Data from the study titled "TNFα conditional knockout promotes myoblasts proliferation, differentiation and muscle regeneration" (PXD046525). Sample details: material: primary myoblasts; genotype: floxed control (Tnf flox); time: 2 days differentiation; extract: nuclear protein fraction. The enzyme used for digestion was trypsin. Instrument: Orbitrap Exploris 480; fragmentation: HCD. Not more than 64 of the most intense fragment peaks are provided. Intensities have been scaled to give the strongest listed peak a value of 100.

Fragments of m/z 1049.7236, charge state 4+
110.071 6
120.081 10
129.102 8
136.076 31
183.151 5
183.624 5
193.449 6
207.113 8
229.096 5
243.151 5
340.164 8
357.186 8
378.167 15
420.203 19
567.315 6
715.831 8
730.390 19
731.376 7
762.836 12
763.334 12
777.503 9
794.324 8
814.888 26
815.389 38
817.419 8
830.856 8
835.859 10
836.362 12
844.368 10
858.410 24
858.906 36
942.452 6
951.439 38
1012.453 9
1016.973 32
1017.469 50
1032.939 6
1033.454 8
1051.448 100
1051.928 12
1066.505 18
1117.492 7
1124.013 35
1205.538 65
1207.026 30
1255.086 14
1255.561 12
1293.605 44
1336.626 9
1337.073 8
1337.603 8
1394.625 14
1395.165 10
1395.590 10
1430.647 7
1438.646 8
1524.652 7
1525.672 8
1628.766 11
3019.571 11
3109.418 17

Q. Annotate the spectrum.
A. immonium H 110.071 | immonium F 120.081 | immonium Y 136.076 | b2 229.096 | b3-NH3 340.164 | b3 357.186 | internal DYV 378.167 | y4 420.203 | b5 567.315 | y13++ 715.831 | b6 730.390 | b13++ 762.836 | b13++ iso1 763.334 | y7 794.324 | y15++ 814.888 | y15++ iso1 815.389 | b7 817.419 | b14-NH3++ 835.859 | b14-NH3++ iso1 836.362 | b14++ 844.368 | y16++ 858.410 | y16++ iso1 858.906 | y17-H2O++ 942.452 | y17++ 951.439 | y9 1012.453 | y18++ 1016.973 | y18++ iso1 1017.469 | b17++ 1032.939 | y19++ 1066.505 | y20++ 1124.013 | y21++ 1205.538 | y22++ 1255.086 | y12 1293.605 | y23++ 1336.626 | y13 1430.647 | b13 1524.652 | y15 1628.766

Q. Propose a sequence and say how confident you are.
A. NNKPLYSFEDNSDYVYDVMWSPTHPALFAC[Carbamidomethyl]VDGMGR
Match probability: 0.99

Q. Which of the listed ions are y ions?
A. y4, y7, y9, y12, y13, y15, y16, y17, y18, y19, y20, y21, y22 and y23.

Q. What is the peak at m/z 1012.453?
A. m/z 1012.453 is y9: the last 9 residues (FACVDGMGR), charge 1+.

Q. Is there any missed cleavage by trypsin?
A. Count: 0.

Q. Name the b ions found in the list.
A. b2, b3, b5, b6, b7, b13, b14 and b17.